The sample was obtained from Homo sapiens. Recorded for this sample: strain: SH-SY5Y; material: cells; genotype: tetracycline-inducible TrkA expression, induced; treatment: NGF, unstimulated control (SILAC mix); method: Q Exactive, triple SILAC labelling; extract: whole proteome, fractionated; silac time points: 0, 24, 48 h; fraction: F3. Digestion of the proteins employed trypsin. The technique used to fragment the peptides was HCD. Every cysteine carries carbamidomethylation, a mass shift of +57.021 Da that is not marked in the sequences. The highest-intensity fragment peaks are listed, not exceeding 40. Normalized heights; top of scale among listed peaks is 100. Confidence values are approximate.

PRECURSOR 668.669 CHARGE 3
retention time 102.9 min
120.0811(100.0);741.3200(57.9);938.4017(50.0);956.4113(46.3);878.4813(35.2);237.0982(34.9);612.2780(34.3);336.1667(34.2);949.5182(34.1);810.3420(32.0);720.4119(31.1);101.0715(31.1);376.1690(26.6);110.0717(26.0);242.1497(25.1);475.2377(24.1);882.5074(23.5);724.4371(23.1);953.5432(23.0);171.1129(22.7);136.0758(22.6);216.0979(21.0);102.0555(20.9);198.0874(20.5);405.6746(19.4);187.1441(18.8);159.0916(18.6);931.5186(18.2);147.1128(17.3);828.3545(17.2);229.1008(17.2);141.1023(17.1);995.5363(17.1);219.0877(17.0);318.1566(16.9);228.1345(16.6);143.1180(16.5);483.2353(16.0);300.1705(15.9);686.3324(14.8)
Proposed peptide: (+42.01)-GHVFEESQVAGTPMFVVK
Chance of being right: 0.99
Competing matches: none
PTMs: acetylation on the N-terminus
Theoretical neutral mass: 2002.9822 Da
Explained intensity: 78%
Cleavages seen: 11 of 17
Protein: Elongation factor 2 (EEF2, P13639)
Protein positions: 768-785
Protein's organism: Homo sapiens
Stretches of unproven order: G1-H2, G11-T12, P13-V17
Ions assigned: immonium Q at 101.0715, immonium E at 102.0555, immonium H at 110.0717, immonium F at 120.0811, internal-VA-CO at 143.1180, y1 at 147.1128, internal-VA at 171.1129, internal-SQ-H2O at 198.0874, internal-SQ at 216.0979, b2-H2O at 219.0877, internal-QV at 228.1345, internal-PM at 229.1008, b2 at 237.0982, b3-H2O at 318.1566, b3 at 336.1667, internal-PMF at 376.1690, b7-H2O++ at 405.6746, internal-PMFV at 475.2377, b4 at 483.2353, b5 at 612.2780, y6 at 720.4119, b6 at 741.3200, b7-H2O at 810.3420, b7 at 828.3545, y8 at 878.4813, b8-H2O at 938.4017, y9 at 949.5182, b8 at 956.4113